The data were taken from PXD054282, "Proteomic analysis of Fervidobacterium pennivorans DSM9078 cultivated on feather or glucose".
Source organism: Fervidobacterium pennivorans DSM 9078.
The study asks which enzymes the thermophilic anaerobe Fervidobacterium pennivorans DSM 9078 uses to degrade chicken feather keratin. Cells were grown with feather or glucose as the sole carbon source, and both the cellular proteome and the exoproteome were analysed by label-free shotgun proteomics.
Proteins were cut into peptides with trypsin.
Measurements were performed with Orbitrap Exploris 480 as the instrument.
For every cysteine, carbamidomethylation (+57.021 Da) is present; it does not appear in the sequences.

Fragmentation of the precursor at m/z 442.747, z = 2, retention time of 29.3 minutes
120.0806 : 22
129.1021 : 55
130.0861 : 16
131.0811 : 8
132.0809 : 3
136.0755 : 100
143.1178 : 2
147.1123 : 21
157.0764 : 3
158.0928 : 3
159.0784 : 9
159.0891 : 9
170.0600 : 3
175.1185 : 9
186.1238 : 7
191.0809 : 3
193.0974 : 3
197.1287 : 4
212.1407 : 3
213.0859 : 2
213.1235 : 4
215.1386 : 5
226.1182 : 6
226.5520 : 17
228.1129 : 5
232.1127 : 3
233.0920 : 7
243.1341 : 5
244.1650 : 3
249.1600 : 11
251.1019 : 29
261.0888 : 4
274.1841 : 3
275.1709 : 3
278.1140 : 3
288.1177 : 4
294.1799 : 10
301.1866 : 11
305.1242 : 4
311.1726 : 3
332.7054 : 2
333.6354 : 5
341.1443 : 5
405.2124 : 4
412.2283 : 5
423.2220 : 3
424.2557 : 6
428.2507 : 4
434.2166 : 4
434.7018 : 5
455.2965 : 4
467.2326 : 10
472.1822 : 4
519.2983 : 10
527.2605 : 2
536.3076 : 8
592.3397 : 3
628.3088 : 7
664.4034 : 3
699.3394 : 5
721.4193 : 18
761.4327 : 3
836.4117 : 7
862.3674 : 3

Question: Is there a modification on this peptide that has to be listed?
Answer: Nope.

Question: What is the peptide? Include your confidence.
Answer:
1. YGKIEFK, almost certain

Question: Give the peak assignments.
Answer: 136.08 Imm-Y | 129.10 y1-18 | 120.08 Imm-F | 147.11 y1 | 721.42 y6 | 130.09 y1-17 | 294.18 y2 | 536.31 y4 | 405.21 y3-18 | 428.25 internal-GKIE | 423.22 y3 | 664.40 y5 | 193.10 a2 | 332.71 y5^2

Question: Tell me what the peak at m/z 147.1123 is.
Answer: Assignment for m/z 147.1123: y1, i.e. the last residue (K), charge 1+.

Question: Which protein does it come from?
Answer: CRISPR system Cms endoribonuclease Csm3 (Ferpe_1552, H9UDM6), residues 200 to 206.

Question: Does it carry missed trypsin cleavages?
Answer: 1 left uncut: after K3.

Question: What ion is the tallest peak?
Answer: m/z 136.0755 is labelled Imm-Y, which refers to the immonium ion of tyrosine.